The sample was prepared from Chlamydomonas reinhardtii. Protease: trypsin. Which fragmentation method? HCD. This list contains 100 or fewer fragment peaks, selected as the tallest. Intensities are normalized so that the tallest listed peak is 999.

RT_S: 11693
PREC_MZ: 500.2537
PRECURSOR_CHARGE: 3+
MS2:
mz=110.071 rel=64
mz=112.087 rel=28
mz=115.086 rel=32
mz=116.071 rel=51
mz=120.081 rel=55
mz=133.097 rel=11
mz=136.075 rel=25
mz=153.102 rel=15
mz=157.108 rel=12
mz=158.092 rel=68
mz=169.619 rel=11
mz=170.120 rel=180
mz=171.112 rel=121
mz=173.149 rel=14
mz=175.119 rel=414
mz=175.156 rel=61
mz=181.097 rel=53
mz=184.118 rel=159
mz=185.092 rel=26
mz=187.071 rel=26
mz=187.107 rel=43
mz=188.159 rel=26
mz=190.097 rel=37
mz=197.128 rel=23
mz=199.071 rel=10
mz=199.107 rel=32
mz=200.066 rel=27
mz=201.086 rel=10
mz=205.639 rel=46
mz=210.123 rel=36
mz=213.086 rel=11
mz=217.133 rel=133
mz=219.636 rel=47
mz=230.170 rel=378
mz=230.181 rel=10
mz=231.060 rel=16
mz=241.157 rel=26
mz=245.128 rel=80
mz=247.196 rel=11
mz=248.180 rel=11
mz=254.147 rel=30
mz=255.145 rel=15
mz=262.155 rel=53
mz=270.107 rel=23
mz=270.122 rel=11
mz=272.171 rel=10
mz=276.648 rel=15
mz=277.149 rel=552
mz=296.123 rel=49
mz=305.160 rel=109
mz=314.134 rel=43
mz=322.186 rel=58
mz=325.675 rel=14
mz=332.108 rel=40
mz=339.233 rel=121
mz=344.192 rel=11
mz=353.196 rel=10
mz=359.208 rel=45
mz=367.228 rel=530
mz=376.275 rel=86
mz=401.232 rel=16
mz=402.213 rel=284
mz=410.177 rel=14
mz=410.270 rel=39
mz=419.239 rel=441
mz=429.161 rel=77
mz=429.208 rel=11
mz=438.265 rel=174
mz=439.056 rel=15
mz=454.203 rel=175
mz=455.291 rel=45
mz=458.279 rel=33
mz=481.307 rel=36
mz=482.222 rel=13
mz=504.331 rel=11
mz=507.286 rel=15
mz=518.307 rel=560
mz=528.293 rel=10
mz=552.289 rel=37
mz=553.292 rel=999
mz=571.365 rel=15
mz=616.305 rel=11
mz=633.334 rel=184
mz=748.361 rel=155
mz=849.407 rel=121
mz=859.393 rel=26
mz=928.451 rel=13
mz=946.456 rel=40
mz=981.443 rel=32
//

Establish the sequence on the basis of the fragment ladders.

Taking the precursor at m/z 500.2537 with its charge of 3+, we get a neutral mass of 1497.739 Da.

Start at 19.018 (water plus a proton) and follow the y series from the C-terminus:
y1 175.119: +156.101 = R
y2 322.186: +147.067 = F
y3 419.239: +97.053 = P
y4 518.307: +99.068 = V
y5 633.334: +115.027 = D
y6 748.361: +115.027 = D
y7 849.407: +101.046 = T
y8 946.456: +97.049 = P
Mass difference, last y ion to MH+: 552.29 = tentatively H + W, after taking off the terminal +229.16, order unknown

b series read N-terminus first; origin at a proton (1.007):
b1 367.228: +366.221 = H with the terminal +229.16
b2 438.265: +71.037 = A
b3 553.292: +115.027 = D
b(n) 981.443: +428.151 = a stretch that the mass alone does not identify

The matching peptide is [+229.1629]-HADPTDDVPFR; 1497.741 Da is its calculated mass.

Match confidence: 99%
Interpreted peaks: 553.292: b3 | 518.307: y4 | 277.149: b3++ | 367.228: b1 | 419.239: y3 | 175.119: y1 | 230.170: tag ion | 402.213: y3-NH3 | 633.334: y5 | 438.265: b2 | 184.118: b1++ | 748.361: y6 | 217.133: internal PF-CO | 849.407: y7 | 339.233: a1 | 171.112: internal PT-CO | 305.160: y2-NH3 | 245.128: internal PF | 429.161: internal DPTD | 158.092: y1-NH3 | 110.071: imm H | 322.186: y2 | 120.081: imm F | 181.097: internal PT-H2O | 296.123: internal DPT-H2O | 219.636: b2++ | 314.134: internal DPT | 946.456: y8 | 332.108: internal TDD | 410.270: a2 | 210.123: y3++ | 199.107: internal PT | 981.443: b7 | 112.087: imm R-NH3 | 185.092: internal DP-CO | 187.071: internal AD | 197.128: internal VP | 401.232: y3-H2O | 231.060: internal DD | 325.675: b4++ | 482.222: b7-H2O++ | 928.451: y8-H2O | 157.108: y1-H2O | 616.305: y5-NH3 | 213.086: internal DP